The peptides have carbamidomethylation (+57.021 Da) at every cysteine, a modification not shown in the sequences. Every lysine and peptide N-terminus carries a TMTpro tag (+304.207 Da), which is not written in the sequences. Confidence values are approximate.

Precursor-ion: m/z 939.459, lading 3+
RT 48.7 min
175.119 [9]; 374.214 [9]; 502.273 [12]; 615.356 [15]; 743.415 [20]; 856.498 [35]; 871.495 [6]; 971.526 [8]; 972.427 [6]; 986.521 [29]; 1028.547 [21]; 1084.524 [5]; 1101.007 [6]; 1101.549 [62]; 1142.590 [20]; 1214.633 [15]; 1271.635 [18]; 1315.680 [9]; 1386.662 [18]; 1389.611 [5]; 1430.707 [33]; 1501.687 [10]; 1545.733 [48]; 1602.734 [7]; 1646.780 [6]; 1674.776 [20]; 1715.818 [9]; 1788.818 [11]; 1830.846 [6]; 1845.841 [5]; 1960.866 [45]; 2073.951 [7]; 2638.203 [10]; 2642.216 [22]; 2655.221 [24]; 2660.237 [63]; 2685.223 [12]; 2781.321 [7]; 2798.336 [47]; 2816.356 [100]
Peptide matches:
#1 RPSPEDDLTDDENGDIQLQAQR (99%)
PTMs: only the fixed ones
Monoisotopic mass: 2815.3545 Da
Intensity explained: 76%
Neutral mass: 2815.355 Da
Stretches of unproven order: R1-E5, A20-Q21
Fragment ions: 175.119 y1; 374.214 y3; 502.273 y4; 615.356 y5; 743.415 y6; 856.498 y7; 871.495 b5; 971.526 y8; 972.427 b15-NH3^2; 986.521 b6; 1028.547 y9; 1084.524 b7-NH3; 1101.549 b7; 1142.590 y10; 1214.633 b8; 1271.635 y11; 1315.680 b9; 1386.662 y12; 1430.707 b10; 1501.687 y13; 1545.733 b11; 1602.734 y14; 1646.780 a12; 1674.776 b12; 1715.818 y15; 1788.818 b13; 1830.846 y16; 1845.841 b14; 1960.866 b15; 2073.951 b16; 2816.356 parent

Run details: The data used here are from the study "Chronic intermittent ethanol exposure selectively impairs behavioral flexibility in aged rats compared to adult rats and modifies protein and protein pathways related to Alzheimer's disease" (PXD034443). The sample is from Rattus norvegicus. Recorded for this sample: material: hippocampus; time: young adult (8 weeks old at start); tmt mix: ethanol gavage and water gavage rats; fraction: 24. The digestion used trypsin. Measurements were performed with Q Exactive HF as the instrument.